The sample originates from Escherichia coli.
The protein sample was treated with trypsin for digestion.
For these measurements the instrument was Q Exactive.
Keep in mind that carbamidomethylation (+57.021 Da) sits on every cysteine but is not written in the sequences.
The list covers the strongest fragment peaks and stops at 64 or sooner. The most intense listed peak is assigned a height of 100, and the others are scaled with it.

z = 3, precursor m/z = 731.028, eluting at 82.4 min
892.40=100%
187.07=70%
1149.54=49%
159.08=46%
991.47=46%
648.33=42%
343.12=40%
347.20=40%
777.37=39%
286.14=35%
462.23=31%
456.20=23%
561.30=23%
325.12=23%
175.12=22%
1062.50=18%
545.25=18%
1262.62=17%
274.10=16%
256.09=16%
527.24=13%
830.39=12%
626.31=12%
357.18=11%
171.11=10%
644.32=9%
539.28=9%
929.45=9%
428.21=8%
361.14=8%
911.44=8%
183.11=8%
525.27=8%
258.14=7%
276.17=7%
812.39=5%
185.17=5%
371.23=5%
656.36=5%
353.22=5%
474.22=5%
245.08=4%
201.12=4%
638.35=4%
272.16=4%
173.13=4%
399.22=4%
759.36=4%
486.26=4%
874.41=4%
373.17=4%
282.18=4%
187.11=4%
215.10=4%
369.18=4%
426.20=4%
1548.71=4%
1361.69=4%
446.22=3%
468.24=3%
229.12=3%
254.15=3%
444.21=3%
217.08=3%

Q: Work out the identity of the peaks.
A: 175.12: y1 | 276.17: y2 | 347.20: y3 | 462.23: y4 | 561.30: y5 | 648.33: y6 | 777.37: y7 | 892.40: y8 | 991.47: y9 | 1062.50: y10 | 1149.54: y11 | 1262.62: y12 | 1361.69: y13 | 187.07: b2 | 274.10: b3 | 361.14: b4 | 474.22: b5 | 545.25: b6 | 644.32: b7 | 830.39: b9 | 929.45: b10 | 444.21: y4-H2O | 759.36: y7-H2O | 256.09: b3-H2O | 343.12: b4-H2O | 456.20: b5-H2O | 527.24: b6-H2O | 626.31: b7-H2O | 812.39: b9-H2O | 911.44: b10-H2O | 159.08: a2 | 446.22: a5 | 171.11: internal AV | 173.13: internal SI-CO | 183.11: internal SI-H2O | 187.11: internal SV | 201.12: internal SI | 215.10: internal VD | 217.08: internal ES | 229.12: internal EV | 245.08: internal DE | 254.15: internal SIA-H2O | 258.14: internal SAV | 272.16: internal SIA | 286.14: internal VGE | 357.18: internal AVGE | 371.23: internal SIAV | 373.17: internal SAVD | 399.22: internal GEVI

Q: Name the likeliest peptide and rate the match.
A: DASSIAVGEVISAVDESVDATR
Est. probability: 0.99